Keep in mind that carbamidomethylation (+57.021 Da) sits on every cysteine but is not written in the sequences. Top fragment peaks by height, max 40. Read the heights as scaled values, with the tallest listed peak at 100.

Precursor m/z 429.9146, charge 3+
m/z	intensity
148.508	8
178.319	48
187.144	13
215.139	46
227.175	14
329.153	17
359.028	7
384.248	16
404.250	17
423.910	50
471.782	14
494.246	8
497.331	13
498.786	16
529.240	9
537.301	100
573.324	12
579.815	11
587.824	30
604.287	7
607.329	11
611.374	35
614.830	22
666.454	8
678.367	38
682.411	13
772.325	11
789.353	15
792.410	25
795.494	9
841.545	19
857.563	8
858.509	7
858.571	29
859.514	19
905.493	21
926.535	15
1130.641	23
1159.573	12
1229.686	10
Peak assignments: 471.78: y8^2+, 537.30: y9^2+ +M, 587.82: y10^2+ +T, 384.25: z3 +KPR, 497.33: z4 +L, 611.37: z5 +N, 682.41: z6 +A, 795.49: z7 +I, 926.54: z8 +M, 579.82: z10^2+ +TM, 215.14: b2 +LT, 494.25: c4, 607.33: c5 +I, 678.37: c6 +A, 792.41: c7 +N, 905.49: c8 +L, 1130.64: c10 +KP, 187.14: a2, 423.91: parent-18^3+
Candidate sequences:
* LTMMIANLKPR	almost certain
Modifications: none | Formula: C56H102N16O14S2 | Monoisotopic mass: 1286.7203 Da | Intensity explained: 61% | Neutral mass: 1286.722 Da | Stretches of unproven order: K9-P10

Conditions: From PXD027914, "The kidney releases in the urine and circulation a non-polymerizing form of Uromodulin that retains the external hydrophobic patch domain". Conditions of this sample: organism: Homo sapiens; method: Orbitrap Fusion Lumos, trypsin digest, EThcD. Protein cleavage by trypsin. Fragmentation mode: EThcD.